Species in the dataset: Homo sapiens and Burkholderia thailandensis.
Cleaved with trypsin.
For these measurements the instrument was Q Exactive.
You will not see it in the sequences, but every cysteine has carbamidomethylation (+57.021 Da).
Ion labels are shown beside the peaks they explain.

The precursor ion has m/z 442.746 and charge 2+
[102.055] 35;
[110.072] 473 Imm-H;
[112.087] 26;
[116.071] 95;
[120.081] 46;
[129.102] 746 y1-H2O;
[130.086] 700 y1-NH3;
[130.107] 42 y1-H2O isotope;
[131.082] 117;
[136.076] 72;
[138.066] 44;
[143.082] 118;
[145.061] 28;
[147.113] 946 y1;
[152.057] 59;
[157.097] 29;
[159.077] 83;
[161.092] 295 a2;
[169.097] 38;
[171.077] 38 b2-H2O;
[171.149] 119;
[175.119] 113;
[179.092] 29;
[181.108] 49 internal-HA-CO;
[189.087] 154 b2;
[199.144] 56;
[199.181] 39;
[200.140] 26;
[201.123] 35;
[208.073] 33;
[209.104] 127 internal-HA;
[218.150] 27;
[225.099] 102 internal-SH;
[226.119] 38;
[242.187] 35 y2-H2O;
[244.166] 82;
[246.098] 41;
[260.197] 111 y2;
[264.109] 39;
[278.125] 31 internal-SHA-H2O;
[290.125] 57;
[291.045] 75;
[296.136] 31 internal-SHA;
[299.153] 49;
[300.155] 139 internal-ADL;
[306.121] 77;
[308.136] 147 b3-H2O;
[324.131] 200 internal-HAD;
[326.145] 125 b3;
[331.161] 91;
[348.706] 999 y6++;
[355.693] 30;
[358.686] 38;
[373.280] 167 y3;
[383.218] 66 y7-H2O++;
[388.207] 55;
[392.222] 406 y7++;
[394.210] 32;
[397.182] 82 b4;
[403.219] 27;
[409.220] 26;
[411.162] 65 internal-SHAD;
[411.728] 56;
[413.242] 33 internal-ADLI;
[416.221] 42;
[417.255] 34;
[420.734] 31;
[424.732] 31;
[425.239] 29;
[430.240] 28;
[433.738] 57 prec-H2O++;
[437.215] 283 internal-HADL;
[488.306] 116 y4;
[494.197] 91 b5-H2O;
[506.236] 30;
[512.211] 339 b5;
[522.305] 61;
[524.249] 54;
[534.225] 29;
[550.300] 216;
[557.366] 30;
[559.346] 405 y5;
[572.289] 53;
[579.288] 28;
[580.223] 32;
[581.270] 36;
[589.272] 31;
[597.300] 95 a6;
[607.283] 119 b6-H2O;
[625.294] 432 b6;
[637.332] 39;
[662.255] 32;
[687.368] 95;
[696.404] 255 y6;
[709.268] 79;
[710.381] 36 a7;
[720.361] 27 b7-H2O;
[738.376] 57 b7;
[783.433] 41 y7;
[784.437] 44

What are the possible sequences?
1. TSHADLIK (0.99)

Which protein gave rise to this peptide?
ATP synthase subunit alpha 1 (atpA1, Q2STE7, Burkholderia thailandensis), residues 477 to 484.

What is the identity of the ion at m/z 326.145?
The peak at m/z 326.145 is assigned to b3, which represents the first 3 residues (TSH), charge 1+.

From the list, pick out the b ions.
b2, b3, b4, b5, b6 and b7.

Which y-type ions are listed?
y1, y2, y3, y4, y5, y6 and y7.